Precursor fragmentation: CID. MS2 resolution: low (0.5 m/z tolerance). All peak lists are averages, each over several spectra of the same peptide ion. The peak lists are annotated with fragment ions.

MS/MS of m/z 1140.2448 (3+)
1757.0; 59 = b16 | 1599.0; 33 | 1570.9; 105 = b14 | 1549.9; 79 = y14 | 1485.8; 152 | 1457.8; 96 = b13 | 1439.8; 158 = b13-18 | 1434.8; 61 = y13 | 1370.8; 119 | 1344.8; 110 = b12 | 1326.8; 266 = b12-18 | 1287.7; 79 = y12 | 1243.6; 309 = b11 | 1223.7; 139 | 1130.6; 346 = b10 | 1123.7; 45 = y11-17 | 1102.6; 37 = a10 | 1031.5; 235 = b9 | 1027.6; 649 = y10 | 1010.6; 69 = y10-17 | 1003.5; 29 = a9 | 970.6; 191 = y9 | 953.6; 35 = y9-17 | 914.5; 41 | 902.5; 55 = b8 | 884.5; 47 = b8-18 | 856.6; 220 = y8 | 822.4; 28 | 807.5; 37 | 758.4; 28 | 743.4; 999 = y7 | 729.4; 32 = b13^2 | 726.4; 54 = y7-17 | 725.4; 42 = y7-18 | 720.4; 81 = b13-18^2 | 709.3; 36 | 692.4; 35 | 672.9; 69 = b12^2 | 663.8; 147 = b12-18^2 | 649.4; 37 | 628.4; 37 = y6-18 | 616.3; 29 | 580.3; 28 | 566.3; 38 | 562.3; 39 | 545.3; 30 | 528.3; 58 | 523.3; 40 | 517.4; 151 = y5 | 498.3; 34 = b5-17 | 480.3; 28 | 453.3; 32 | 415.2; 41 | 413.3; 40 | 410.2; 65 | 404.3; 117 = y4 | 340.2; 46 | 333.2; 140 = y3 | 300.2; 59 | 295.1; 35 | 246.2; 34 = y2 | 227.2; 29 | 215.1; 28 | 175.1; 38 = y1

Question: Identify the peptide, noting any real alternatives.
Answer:
1. SELNAYSHEVITILGEIDFM[Oxidation]LGNLPELASAR (firm, 99%)

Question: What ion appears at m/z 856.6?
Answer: The ion y8 accounts for m/z 856.6: the last 8 residues (LPELASAR), charge 1+.

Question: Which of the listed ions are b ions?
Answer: b8, b9, b10, b11, b12, b13, b14 and b16.

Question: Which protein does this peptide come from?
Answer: Aldehyde dehydrogenase family 3 member A2 (Aldh3a2, P30839), residues 52 to 82.

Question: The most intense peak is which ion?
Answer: m/z 743.4 is assigned as y7, that is, the last 7 residues (PELASAR), charge 1+.